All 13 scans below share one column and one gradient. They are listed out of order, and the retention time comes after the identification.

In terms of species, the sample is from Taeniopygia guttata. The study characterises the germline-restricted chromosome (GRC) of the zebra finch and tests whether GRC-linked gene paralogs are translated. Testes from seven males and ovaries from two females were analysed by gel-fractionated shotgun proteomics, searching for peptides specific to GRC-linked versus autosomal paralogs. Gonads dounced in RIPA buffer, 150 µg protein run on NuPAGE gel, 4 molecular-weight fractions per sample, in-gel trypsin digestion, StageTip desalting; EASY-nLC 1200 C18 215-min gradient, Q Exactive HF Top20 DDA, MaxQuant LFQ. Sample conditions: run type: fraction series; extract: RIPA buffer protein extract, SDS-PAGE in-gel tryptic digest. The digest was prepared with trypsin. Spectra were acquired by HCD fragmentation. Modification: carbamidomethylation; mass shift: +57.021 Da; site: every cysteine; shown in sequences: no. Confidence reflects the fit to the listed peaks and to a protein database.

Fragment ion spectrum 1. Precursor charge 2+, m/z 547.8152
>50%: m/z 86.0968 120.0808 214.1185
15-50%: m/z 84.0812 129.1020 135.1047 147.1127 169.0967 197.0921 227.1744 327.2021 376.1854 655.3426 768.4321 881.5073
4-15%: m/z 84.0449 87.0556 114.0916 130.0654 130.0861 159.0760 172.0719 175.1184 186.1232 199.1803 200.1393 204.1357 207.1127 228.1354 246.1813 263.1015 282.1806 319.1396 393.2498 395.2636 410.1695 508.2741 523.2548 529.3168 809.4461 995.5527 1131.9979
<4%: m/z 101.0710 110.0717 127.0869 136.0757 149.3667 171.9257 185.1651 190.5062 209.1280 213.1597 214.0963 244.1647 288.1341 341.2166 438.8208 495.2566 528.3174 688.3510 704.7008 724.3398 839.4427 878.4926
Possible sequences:
#1 VNLLFDFVK [0.99]
Marked peaks: 86.0968 Imm-L/I; 120.0808 Imm-F; 214.1185 b2; 655.3426 y5; 768.4321 y6; 147.1127 y1; 84.0812 Imm-K-17; 197.0921 b2-17; 227.1744 internal-LL; 327.2021 b3; 881.5073 y7; 376.1854 internal-LFD; 129.1020 y1-18; 200.1393 internal-NL-28; 186.1232 a2; 393.2498 y3; 199.1803 internal-LL-28; 508.2741 y4; 246.1813 y2; 130.0861 y1-17; 410.1695 internal-FDF; 228.1354 internal-NL; 263.1015 internal-FD; 995.5527 y8; 87.0556 Imm-N; 523.2548 internal-LFDF; 341.2166 internal-NLL
tR = 177.9 min

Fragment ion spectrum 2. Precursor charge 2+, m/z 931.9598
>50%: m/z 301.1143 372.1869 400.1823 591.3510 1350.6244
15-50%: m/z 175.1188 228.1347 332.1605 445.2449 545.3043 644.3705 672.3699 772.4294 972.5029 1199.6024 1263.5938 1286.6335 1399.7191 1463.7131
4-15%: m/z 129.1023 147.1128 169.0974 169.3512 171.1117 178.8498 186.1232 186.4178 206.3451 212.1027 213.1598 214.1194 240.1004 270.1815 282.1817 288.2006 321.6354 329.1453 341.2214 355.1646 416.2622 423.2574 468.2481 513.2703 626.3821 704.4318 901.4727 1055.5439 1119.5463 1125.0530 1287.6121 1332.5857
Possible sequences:
#1 ADNVLSGSM[Oxidation]AEQVEQIR [0.90]
Marked peaks: 301.1143 b3; 400.1823 b4; 1350.6244 y12; 372.1869 a4; 1286.6335 y12-64; 1263.5938 y11; 1463.7131 y13; 175.1188 y1; 1199.6024 y11-64; 545.3043 y4; 228.1347 internal-QV; 972.5029 y8; 644.3705 y5; 1399.7191 y13-64; 772.4294 y6; 186.1232 internal-NV-28; 416.2622 y3; 214.1194 internal-NV; 901.4727 y7; 288.2006 y2; 213.1598 internal-VL; 1055.5439 y9-64; 1119.5463 y9; 329.1453 internal-DNV; 513.2703 b5
tR = 90.2 min

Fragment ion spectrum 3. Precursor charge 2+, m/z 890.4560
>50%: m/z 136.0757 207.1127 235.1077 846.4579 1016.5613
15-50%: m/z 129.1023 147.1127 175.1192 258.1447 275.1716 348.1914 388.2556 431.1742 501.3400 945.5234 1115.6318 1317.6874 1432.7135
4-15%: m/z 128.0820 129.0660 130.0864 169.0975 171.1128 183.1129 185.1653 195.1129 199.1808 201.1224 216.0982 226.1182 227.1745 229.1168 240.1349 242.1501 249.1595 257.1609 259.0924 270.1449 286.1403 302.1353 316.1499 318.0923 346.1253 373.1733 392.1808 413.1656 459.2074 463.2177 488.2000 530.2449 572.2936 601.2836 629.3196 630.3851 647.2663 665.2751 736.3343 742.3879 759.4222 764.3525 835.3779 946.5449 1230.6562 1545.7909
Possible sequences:
#1 AYLDSDVAVSEELIQK [0.99]
Marked peaks: 235.1077 b2; 207.1127 a2; 1016.5613 y9; 846.4579 y7; 136.0757 Imm-Y; 945.5234 y8; 1432.7135 y13; 275.1716 y2; 258.1447 y2-17; 147.1127 y1; 129.1023 y1-18; 1317.6874 y12; 388.2556 y3; 348.1914 b3; 431.1742 internal-LDSD; 1115.6318 y10; 501.3400 y4; 257.1609 y2-18; 229.1168 internal-LD; 1230.6562 y11; 665.2751 b6; 459.2074 internal-SEEL; 463.2177 b4; 130.0864 y1-17; 242.1501 internal-IQ; 630.3851 y5; 227.1745 internal-LI; 1545.7909 y14; 201.1224 internal-LD-28; 199.1808 internal-LI-28; 764.3525 b7; 759.4222 y6; 835.3779 b8; 373.1733 internal-SDVA; 318.0923 internal-DSD; 171.1128 internal-VA; 346.1253 internal-SEE; 392.1808 internal-YLD; 647.2663 b6-18; 286.1403 internal-DVA; 259.0924 internal-EE; 302.1353 internal-SDV; 316.1499 internal-LDS
tR = 143.9 min

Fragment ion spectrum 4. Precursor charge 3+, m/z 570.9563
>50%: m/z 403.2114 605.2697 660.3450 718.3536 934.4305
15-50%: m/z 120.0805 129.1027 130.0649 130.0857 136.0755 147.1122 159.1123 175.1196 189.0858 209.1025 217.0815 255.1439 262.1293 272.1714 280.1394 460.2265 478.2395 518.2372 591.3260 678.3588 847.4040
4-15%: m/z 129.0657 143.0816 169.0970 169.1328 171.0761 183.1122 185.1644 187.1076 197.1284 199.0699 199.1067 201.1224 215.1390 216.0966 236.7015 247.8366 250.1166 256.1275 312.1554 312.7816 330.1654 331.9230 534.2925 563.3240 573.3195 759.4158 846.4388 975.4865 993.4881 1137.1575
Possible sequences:
#1 HAAPTLSVSELSDMPR [0.99]
Marked peaks: 605.2697 y5; 934.4305 y8; 718.3536 y6; 403.2114 y3; 660.3450 b7-18; 678.3588 b7; 175.1196 y1; 272.1714 y2; 280.1394 b3; 255.1439 y2-17; 847.4040 y7; 591.3260 b6; 217.0815 internal-SE; 478.2395 b5; 518.2372 y4; 159.1123 internal-SV-28; 189.0858 internal-SE-28; 209.1025 b2; 460.2265 b5-18; 262.1293 b3-18; 993.4881 b10; 183.1122 internal-LS-18; 197.1284 internal-TL-18; 169.0970 internal-AP; 215.1390 internal-TL; 975.4865 b10-18; 187.1076 internal-SV; 846.4388 b9-18; 330.1654 internal-SEL; 312.1554 internal-SEL-18; 573.3195 b6-18; 759.4158 b8-18; 199.0699 internal-SE-18; 201.1224 internal-LS; 199.1067 internal-PT; 143.0816 internal-AA
tR = 115.6 min

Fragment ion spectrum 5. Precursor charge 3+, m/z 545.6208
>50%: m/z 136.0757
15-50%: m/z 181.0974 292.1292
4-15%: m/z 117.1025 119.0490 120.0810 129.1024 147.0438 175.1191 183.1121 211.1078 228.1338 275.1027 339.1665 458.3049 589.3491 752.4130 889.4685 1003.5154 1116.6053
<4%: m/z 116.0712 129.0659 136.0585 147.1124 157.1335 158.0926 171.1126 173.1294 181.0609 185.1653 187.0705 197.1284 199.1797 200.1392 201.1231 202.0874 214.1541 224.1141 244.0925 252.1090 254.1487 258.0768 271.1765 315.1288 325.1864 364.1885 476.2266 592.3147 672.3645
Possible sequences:
#1 YQVQINHYMGLIR [0.99]
Marked peaks: 136.0757 Imm-Y; 292.1292 b2; 175.1191 y1; 228.1338 internal-QV; 752.4130 y6; 589.3491 y5; 1003.5154 y8; 889.4685 y7; 458.3049 y4; 275.1027 b2-17; 1116.6053 y9; 200.1392 internal-QV-28; 252.1090 internal-NH; 158.0926 y1-17; 271.1765 y2-17; 672.3645 y11^2; 171.1126 internal-GL; 224.1141 internal-NH-28
tR = 135.1 min

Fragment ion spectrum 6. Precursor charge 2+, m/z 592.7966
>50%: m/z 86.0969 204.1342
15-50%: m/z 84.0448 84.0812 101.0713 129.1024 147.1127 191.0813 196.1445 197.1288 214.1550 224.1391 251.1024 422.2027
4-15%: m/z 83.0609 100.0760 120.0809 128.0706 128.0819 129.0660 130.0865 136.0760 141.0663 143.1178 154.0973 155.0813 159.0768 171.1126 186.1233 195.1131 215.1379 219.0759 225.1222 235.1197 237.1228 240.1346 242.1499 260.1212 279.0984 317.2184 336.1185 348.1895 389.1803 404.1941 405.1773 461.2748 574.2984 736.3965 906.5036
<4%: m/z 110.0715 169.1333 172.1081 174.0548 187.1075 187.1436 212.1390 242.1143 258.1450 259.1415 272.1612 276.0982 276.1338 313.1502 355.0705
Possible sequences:
#1 DYGIFQINSK [0.90]
Marked peaks: 86.0969 Imm-L/I; 84.0812 Imm-K-17; 251.1024 a2; 84.0448 Imm-Q-17; 129.1024 y1-18; 101.0713 Imm-Q; 147.1127 y1; 336.1185 b3; 130.0865 y1-17; 120.0809 Imm-F; 136.0760 Imm-Y; 736.3965 y6; 279.0984 b2; 906.5036 y8; 348.1895 y3; 461.2748 y4
tR = 102.3 min

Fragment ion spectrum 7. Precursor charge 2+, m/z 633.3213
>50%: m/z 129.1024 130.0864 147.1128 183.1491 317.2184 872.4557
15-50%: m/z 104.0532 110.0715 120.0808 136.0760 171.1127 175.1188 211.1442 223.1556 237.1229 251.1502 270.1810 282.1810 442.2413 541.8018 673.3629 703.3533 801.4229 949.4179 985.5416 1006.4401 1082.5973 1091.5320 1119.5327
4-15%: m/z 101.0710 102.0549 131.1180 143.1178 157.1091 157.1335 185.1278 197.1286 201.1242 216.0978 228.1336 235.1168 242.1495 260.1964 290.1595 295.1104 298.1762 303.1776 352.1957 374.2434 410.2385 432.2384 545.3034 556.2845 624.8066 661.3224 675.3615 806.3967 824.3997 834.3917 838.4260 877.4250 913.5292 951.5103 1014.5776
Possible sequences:
#1 RIGDNFMDGLK [0.99]
Marked peaks: 147.1128 y1; 129.1024 y1-18; 130.0864 y1-17; 317.2184 y3; 949.4179 b8; 1006.4401 b9; 120.0808 Imm-F; 442.2413 b4; 1091.5320 a10; 104.0532 Imm-M; 703.3533 b6; 1119.5327 b10; 171.1127 internal-IG; 260.1964 y2; 143.1178 internal-IG-28; 556.2845 b5; 834.3917 b7; 624.8066 precursor-17^2; 824.3997 y7; 806.3967 a7; 675.3615 a6
tR = 82.6 min

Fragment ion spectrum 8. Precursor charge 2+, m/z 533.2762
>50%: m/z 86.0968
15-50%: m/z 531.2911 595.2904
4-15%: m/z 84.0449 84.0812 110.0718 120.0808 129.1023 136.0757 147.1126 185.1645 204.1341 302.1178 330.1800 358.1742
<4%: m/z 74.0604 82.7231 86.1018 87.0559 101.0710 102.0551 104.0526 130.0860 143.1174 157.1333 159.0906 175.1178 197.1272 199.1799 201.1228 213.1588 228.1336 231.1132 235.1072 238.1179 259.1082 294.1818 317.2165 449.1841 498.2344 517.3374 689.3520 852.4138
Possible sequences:
#1 [Gln->pyro-Glu]-QFVIPGM[Oxidation]FK [0.99]
Marked peaks: 86.0968 Imm-L/I; 595.2904 y5; 531.2911 y5-64; 120.0808 Imm-F; 84.0812 Imm-K-17; 185.1645 internal-VI-28; 129.1023 y1-18; 358.1742 b3; 147.1126 y1; 84.0449 a1; 330.1800 a3; 302.1178 internal-PGM[Oxidation]; 213.1588 internal-VI; 130.0860 y1-17; 101.0710 Imm-Q; 294.1818 y2; 104.0526 Imm-M; 449.1841 internal-PGM[Oxidation]F; 231.1132 a2; 259.1082 b2; 498.2344 y4
tR = 172.2 min

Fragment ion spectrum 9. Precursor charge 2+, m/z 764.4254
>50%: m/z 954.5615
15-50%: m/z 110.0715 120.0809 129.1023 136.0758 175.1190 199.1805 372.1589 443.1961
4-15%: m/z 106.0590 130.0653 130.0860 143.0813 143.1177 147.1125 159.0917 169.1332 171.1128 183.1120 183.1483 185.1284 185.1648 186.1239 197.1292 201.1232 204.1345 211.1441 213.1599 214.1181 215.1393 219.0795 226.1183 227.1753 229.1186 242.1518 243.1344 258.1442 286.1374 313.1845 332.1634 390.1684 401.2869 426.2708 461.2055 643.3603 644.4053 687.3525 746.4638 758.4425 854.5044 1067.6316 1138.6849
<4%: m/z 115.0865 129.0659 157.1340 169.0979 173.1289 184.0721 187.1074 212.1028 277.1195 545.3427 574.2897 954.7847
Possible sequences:
#1 ELM[Oxidation]ALPVLEDLLR [0.99]
Marked peaks: 954.5615 y8; 372.1589 b3-18; 443.1961 b4-18; 175.1190 y1; 461.2055 b4; 390.1684 b3; 215.1393 a2; 1138.6849 y10; 643.3603 y11^2; 332.1634 internal-LM[Oxidation]A; 401.2869 y3; 1067.6316 y9; 243.1344 b2; 758.4425 y6; 574.2897 b5
tR = 208.6 min

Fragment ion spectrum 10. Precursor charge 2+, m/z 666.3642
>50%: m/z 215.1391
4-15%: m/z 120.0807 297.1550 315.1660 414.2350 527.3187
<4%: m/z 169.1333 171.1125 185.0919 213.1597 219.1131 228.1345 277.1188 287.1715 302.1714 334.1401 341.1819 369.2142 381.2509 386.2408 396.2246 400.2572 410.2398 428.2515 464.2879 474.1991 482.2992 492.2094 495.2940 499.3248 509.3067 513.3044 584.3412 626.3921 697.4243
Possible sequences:
#1 LGGSLVVAFEGSPV [0.99]
Marked peaks: 215.1391 y2; 315.1660 b4; 120.0807 Imm-F; 527.3187 b6; 297.1550 b4-18; 509.3067 b6-18; 302.1714 y3; 499.3248 a6; 428.2515 b5; 400.2572 a5; 277.1188 internal-FE; 341.1819 y4-18; 697.4243 b8; 334.1401 internal-FEG; 410.2398 b5-18; 287.1715 a4; 171.1125 b2; 185.0919 internal-SP; 213.1597 internal-LV; 219.1131 internal-AF; 228.1345 b3; 626.3921 b7
tR = 186.0 min

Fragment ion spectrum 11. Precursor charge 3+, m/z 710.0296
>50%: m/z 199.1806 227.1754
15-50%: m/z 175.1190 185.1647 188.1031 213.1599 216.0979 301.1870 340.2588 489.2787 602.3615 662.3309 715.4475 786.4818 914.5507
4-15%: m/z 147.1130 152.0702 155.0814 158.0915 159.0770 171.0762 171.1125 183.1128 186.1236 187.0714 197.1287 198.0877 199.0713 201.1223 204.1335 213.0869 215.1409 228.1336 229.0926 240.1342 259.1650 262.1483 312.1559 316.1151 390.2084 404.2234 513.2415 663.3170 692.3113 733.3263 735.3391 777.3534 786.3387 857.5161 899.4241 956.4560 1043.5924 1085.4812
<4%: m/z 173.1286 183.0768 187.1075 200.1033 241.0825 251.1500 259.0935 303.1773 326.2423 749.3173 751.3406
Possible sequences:
#1 KPDVEGCLGEEGAALIVQSR [0.99]
Marked peaks: 602.3615 y5; 489.2787 y4; 715.4475 y6; 175.1190 y1; 786.4818 y7; 914.5507 y9; 390.2084 y3; 956.4560 b9; 1085.4812 b10; 1043.5924 y10; 899.4241 b8; 786.3387 b7; 857.5161 y8; 262.1483 y2; 312.1559 internal-PDV; 316.1151 internal-GEE; 158.0915 y1-17; 326.2423 internal-LIV; 200.1033 internal-GAA
tR = 131.1 min

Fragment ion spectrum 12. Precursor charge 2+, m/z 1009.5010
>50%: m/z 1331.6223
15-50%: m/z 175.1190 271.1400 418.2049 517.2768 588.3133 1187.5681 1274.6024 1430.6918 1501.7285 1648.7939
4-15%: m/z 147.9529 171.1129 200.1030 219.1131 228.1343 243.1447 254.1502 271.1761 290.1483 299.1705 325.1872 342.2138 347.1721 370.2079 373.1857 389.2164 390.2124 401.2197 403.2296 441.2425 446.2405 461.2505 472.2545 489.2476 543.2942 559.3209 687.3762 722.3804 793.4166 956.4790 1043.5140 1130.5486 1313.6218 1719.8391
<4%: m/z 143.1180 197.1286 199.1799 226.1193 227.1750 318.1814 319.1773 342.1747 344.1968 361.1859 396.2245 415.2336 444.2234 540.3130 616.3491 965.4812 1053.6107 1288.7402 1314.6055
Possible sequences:
#1 VAGAAFAVGSGSSYAYGVLDR [0.99]
Marked peaks: 1331.6223 y13; 1430.6918 y14; 1501.7285 y15; 1187.5681 y11; 1274.6024 y12; 588.3133 b7; 271.1400 internal-AGAA; 175.1190 y1; 1648.7939 y16; 517.2768 b6; 370.2079 b5; 228.1343 b3; 290.1483 y2; 200.1030 internal-AGA; 559.3209 y5; 299.1705 b4; 342.2138 a5; 403.2296 y3; 722.3804 y6; 1130.5486 y10; 271.1761 a4; 1043.5140 y9; 793.4166 y7; 219.1131 internal-AF; 1719.8391 y17; 956.4790 y8; 687.3762 b8; 389.2164 internal-AFAV; 347.1721 internal-GAAF; 1313.6218 y13-18; 171.1129 b2; 143.1180 a2; 318.1814 internal-FAV; 1314.6055 y13-17; 361.1859 internal-AAFA
tR = 154.2 min

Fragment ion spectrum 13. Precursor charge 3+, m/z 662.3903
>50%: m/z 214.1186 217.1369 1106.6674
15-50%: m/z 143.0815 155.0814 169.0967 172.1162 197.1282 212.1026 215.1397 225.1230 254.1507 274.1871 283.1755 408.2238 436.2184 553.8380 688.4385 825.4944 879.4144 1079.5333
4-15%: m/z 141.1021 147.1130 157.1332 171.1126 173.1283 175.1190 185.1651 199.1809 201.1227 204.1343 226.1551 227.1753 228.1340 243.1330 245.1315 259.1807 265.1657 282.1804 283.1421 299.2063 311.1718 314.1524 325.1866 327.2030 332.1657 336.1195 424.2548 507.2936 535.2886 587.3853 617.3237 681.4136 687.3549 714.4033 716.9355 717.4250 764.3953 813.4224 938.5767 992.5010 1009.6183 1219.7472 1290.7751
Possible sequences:
#1 ELGPGVAAALPALHTLVLSR [0.99]
Marked peaks: 1106.6674 y10; 214.1186 internal-AAA; 215.1397 a2; 553.8380 y10^2; 825.4944 y7; 688.4385 y6; 436.2184 b5-18; 212.1026 internal-GPG; 254.1507 internal-PGV; 225.1230 b2-18; 282.1804 internal-ALP; 175.1190 y1; 938.5767 y8; 311.1718 internal-GPGV; 325.1866 internal-LGPG; 587.3853 y5; 1009.6183 y9; 327.2030 internal-AAAL; 1219.7472 y11; 681.4136 y13^2; 228.1340 internal-GVA; 1290.7751 y12; 716.9355 y14^2; 243.1330 b2; 535.2886 b6-18
Probably mixed in: MLSLDFLDDVR, 2+, precursor 662.34. Ions: 245.1315 b2; 274.1871 y2; 332.1657 b3; 617.3237 y5; 764.3953 y6; 879.4144 y7; 992.5010 y8; 1079.5333 y9
tR = 186.8 min